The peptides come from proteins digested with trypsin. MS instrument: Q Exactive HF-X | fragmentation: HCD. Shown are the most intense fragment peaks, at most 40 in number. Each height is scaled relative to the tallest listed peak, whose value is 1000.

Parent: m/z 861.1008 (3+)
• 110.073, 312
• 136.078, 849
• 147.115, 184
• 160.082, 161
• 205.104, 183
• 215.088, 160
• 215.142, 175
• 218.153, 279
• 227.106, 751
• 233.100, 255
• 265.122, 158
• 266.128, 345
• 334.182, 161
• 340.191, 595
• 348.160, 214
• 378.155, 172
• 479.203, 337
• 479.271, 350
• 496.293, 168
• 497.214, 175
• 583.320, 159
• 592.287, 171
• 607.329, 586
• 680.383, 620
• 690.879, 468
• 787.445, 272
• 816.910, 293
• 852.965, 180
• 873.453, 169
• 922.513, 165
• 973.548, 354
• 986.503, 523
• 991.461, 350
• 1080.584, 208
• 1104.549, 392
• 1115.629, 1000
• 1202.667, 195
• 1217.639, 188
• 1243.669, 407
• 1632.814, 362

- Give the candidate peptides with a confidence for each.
  MTYTLPELPYEYSALEPHIDAK
Confidence in the match: 99%

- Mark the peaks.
  110.07 immonium H, 136.08 immonium Y, 147.12 y1, 205.10 a2, 215.09 b2-H2O, 215.14 TL internal, 218.15 y2, 227.11 PE internal, 233.10 b2, 265.12 TY internal, 340.19 LPE internal, 378.16 b3-H2O, 479.20 b4-H2O, 497.21 b4, 592.29 b5-H2O, 680.38 y6, 816.91 y14++, 873.45 y15++, 922.51 y8, 986.50 y17++, 1080.58 y10, 1632.81 y14

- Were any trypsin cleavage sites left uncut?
  The peptide contains none.

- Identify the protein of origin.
  Superoxide dismutase (CNY62_09125, A0A291KH79, Brochothrix thermosphacta), residues 2 to 23; number of other genes with the same peptide: 1.

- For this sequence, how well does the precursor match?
  Taking 861.0892 as the calculated m/z, the error equals +13.5 ppm.

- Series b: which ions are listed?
  b2 and b4.